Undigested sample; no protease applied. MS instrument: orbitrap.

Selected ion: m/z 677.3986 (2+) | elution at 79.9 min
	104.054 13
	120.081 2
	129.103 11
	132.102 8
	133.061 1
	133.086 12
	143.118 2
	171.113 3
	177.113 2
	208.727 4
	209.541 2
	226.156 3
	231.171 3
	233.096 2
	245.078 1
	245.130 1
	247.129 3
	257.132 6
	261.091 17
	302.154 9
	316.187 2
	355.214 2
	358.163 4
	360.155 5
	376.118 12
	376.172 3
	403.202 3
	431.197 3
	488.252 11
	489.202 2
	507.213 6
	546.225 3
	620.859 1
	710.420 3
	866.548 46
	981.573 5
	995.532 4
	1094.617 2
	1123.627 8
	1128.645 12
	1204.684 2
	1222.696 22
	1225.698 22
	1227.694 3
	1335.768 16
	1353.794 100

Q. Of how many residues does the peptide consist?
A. Peptide length = 12 residues.

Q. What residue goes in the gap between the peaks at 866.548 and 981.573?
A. The difference is 115.025, which corresponds to aspartate (D), residue mass 115.027.

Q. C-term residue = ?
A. L/I = leucine or isoleucine.

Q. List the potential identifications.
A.
  KPFDPARTPLVL [99%]

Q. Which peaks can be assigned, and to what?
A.
m/z 1353.794: prec
m/z 866.548: y8
m/z 1225.698: y11
m/z 1222.696: b11
m/z 1128.645: y10
m/z 488.252: b4
m/z 132.102: y1
m/z 1123.627: b10
m/z 360.155: int. PFD
m/z 981.573: y9
m/z 431.197: int. FDPA
m/z 226.156: b2
m/z 231.171: y2
m/z 120.081: immonium F
m/z 355.214: b3-H2O
m/z 1204.684: b11-H2O

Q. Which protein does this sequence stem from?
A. Breast cancer anti-estrogen resistance protein 1 (BCAR1, P56945), residues 337 to 348.

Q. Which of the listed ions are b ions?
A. b2, b4, b10 and b11.